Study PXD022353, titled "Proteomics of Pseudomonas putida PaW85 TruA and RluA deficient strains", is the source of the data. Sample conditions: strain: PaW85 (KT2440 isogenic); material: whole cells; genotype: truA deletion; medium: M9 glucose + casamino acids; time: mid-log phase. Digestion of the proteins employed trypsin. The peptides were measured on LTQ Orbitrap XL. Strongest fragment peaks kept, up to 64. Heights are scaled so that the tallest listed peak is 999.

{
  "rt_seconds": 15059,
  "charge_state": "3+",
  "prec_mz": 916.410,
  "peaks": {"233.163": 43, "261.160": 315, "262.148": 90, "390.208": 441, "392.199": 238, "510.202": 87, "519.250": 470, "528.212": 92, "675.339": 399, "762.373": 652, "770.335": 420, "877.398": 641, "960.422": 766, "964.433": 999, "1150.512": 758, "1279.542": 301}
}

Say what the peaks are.
262.15 y2 +SR, 390.21 y4 +GA, 519.25 y5 +E, 675.34 y7 +GV, 762.37 y8 +S, 877.40 y9 +D, 964.43 y10 +S, 1150.51 y11 +W, 1279.54 y12 +E, 960.42 y18^2, 261.16 b2 +LF, 392.20 b3 +M, 233.16 a2, 528.21 PPDMS internal

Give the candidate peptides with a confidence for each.
* LFMMFASPPDMSLEWSDSGVEGASR: 99%

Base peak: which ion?
The ion y10 gives the peak at m/z 964.433; it corresponds to the last 10 residues (SDSGVEGASR), charge 1+.

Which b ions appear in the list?
b2 and b3.